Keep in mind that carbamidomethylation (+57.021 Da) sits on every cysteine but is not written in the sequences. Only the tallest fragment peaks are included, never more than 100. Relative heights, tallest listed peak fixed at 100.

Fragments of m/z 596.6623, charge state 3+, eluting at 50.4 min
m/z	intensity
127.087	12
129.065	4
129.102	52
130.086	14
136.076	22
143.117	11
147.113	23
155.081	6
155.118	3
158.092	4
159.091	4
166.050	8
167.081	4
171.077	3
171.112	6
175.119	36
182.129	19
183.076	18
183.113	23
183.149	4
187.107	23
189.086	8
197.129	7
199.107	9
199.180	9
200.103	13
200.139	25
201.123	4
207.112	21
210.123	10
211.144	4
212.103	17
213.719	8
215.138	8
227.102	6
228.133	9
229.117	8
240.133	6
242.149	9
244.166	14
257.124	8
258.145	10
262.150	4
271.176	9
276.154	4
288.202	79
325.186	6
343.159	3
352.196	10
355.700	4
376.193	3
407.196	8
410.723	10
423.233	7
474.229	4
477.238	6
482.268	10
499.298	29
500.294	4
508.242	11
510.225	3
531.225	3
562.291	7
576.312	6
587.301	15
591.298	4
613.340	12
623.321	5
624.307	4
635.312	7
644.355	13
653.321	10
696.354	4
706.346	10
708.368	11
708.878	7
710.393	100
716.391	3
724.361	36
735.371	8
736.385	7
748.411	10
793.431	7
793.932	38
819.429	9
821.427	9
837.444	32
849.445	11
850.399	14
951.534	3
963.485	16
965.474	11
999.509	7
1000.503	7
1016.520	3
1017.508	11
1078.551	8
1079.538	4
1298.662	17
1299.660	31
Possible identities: {"TLHATEALLQPNPNIR": "99%"}
Modified residues: none
Molecular formula: C78H130N24O24
Calculated monoisotopic mass: 1786.9690 Da
Error: -2.2 ppm
Bond coverage: 11 of 15
Protein match: BAR domain-containing protein (DPMN_151353, A0A9D4J782)
Location: 61-76
Protein's organism: Dreissena polymorpha
Neutral mass: 1786.965 Da
Peak annotations: 158.092 [y1-17]; 175.119 [y1]; 197.129 [b2-18]; 215.138 [b2]; 271.176 [y2-17]; 288.202 [y2]; 325.186 [int. PNI]; 352.196 [b3]; 355.700 [y6^2]; 423.233 [b4]; 482.268 [y4-17]; 499.298 [y4]; 613.340 [y5]; 635.312 [b6-18]; 653.321 [b6]; 706.346 [b7-18]; 710.393 [y6]; 724.361 [b7]; 819.429 [b8-18]; 821.427 [y7-17]; 837.444 [b8]; 951.534 [y8]

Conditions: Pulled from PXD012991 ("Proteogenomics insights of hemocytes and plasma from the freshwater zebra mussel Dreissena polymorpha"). Source species: Dreissena polymorpha. The proteins were cleaved with trypsin. Which instrument? Q Exactive.